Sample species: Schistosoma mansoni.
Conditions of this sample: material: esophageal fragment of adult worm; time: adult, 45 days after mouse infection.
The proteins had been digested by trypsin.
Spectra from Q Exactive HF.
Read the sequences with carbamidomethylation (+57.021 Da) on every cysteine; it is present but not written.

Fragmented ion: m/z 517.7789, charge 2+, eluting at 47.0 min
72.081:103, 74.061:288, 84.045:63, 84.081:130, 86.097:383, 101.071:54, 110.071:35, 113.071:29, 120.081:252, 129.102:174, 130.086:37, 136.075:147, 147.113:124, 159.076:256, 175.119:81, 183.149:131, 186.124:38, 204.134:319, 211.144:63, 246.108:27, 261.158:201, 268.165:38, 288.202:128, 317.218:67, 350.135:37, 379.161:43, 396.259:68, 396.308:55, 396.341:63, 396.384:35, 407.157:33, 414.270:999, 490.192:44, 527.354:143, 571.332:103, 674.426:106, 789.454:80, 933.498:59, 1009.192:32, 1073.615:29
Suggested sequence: TGSDFIPIGK
Probability: 99%
Modified residues: none | Molecular formula: C47H75N11O15 | Monoisotopic mass: 1033.5444 Da | Precursor error: -1.1 ppm | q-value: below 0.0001 | Order not fixed by the main ion series: none
Annotated peaks: y4 414.270, imm(L/I) 86.097, y2 204.134, a1 74.061, b2 159.076, imm(F) 120.081, int FI 261.158, y1-H2O 129.102, y5 527.354, int IP-CO 183.149, imm(K-NH3) 84.081, y1 147.113, y6 674.426, y7 789.454, y4-H2O 396.259, y3 317.218, int IP 211.144, y9 933.498, b5-H2O 490.192, y2-H2O 186.124, int PIG 268.165, y1-NH3 130.086, int SDF 350.135, int GSDF 407.157, b3 246.108